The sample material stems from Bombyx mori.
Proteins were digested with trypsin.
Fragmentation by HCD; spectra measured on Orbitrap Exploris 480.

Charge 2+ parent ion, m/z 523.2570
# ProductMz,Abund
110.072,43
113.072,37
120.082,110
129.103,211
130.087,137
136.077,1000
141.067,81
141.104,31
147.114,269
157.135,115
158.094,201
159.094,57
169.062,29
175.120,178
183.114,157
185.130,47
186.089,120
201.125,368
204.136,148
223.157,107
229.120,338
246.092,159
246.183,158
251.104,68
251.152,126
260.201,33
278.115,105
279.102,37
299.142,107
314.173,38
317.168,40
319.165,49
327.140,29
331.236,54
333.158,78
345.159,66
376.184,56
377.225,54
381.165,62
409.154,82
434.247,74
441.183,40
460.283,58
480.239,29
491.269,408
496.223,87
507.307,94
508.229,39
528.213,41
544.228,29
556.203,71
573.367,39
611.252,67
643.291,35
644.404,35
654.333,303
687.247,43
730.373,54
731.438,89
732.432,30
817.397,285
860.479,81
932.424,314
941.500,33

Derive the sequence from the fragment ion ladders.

At charge 2+, a precursor m/z of 523.2570 gives a neutral mass of 1044.499 Da.

For the y series, read from the C-terminus and start from water plus a proton (19.018):
y1 147.114: +128.096 = K
y2 246.183: +99.069 = V
y3 377.225: +131.042 = M
y4 434.247: +57.022 = G
y5 491.269: +57.022 = G
y6 654.333: +163.064 = Y
y7 817.397: +163.064 = Y
y8 932.424: +115.027 = D
The last y ion falls 113.08 short of MH+, which corresponds to L/I

Sequence matched: IDYYGGMVK (theoretical mass 1044.495 Da). These steps cannot tell L from I.

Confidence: very strong
Peak labels:
* 136.077 = immonium Y
* 491.269 = y_5
* 201.125 = a_2
* 229.120 = b_2
* 932.424 = y_8
* 654.333 = y_6
* 817.397 = y_7
* 147.114 = y_1
* 129.103 = y_1-H2O
* 246.092 = GGM internal
* 246.183 = y_2
* 130.087 = y_1-NH3
* 278.115 = YGG internal
* 409.154 = YGGM internal
* 434.247 = y_4
* 251.104 = DY-CO internal
* 345.159 = GGMV internal
* 377.225 = y_3
* 441.183 = YYGG internal
* 279.102 = DY internal